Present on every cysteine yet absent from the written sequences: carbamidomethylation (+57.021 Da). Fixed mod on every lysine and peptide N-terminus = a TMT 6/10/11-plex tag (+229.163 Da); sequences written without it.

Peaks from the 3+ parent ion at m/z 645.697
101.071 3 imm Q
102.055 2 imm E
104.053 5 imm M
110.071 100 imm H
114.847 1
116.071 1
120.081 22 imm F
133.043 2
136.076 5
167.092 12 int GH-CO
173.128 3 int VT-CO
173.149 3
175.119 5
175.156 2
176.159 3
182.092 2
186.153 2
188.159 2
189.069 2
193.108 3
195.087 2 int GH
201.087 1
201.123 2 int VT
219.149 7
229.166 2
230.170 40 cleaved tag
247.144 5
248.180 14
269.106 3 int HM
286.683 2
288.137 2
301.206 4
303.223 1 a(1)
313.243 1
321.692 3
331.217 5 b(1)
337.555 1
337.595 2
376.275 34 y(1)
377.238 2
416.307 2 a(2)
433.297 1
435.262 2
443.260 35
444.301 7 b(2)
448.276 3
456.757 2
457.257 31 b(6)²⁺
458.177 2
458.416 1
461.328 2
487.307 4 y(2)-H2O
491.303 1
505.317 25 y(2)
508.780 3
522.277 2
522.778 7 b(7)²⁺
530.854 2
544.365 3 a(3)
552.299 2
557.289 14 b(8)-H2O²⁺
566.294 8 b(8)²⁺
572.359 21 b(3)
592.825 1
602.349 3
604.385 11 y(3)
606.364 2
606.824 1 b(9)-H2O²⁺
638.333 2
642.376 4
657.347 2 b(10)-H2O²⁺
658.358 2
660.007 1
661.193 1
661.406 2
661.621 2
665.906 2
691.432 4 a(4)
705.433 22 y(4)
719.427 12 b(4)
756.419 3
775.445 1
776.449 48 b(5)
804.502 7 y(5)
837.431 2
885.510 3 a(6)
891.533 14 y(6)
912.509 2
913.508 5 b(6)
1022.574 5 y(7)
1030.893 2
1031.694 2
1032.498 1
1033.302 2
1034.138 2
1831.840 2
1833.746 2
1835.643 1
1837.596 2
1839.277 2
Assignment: TLQFGHMSVTVEK, probability 99%
Calculated monoisotopic mass: 1934.0701 Da | Backbone bonds with an ion: 12 of 12 | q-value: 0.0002 | Neutral mass: 1934.069 Da | Residues the ladder does not order: none

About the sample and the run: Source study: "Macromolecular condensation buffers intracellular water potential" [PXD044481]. Sample source (organism): Mus musculus. Digestion was done with trypsin. Instrument: Q Exactive; fragmentation: HCD.